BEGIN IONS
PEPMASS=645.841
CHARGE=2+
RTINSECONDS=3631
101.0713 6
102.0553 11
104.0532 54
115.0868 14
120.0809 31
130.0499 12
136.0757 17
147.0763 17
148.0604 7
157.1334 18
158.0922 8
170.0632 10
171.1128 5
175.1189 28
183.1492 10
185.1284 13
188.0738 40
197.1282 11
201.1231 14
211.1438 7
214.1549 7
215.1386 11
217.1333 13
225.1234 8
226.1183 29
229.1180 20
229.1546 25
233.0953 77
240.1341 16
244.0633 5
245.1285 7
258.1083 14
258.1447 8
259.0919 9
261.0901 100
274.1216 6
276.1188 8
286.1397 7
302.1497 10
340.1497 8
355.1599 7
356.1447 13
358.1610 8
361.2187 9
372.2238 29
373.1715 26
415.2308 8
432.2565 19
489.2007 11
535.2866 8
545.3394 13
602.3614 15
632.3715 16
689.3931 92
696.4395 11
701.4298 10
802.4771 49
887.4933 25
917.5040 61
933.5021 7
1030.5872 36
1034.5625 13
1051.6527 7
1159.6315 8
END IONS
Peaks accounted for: 175.1189 [y1 +R], 361.2187 [y3 +SV], 432.2565 [y4 +A], 545.3394 [y5 +L], 632.3715 [y6 +S], 689.3931 [y7 +G], 802.4771 [y8 +L], 917.5040 [y9 +D], 1030.5872 [y10 +I], 1159.6315 [y11 +E], 261.0901 [b2 +ME], 489.2007 [b4 +ID], 158.0922 [y1-NH3], 415.2308 [y4-NH3], 233.0953 [a2], 157.1334 [LA-CO internal], 171.1128 [LG internal], 185.1284 [LA internal], 201.1231 [SL internal], 229.1180 [ID internal], 240.1341 [LGS-H2O internal], 258.1447 [LGS internal], 286.1397 [DLG internal], 340.1497 [EID-H2O internal], 358.1610 [EID internal], 373.1715 [DLGS internal], 102.0553 [immonium E], 104.0532 [immonium M]
Putative peptide: MEIDLGSLASVR
Est. probability: 0.99
Elemental formula: C54H95N15O19S; Monoisotopic mass: 1289.6649 Da; Explained intensity: 61%; Backbone bonds with an ion: 10 of 11; Observed mass: 1289.667 Da; Peptide ends: one end was not made by the enzyme

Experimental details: Origin (species): Synechococcus elongatus PCC 7942 = FACHB-805. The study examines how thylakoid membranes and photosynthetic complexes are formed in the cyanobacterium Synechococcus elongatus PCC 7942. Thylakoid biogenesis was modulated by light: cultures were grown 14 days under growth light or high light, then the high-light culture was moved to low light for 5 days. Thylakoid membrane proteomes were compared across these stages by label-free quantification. Recorded for this sample: strain: PCC 7942; material: isolated thylakoid membranes; genotype: wild type; medium: BG11; treatment: growth light (40 µmol photons m-2 s-1); time: 14 days. Digest: trypsin. MS instrument: Q Exactive.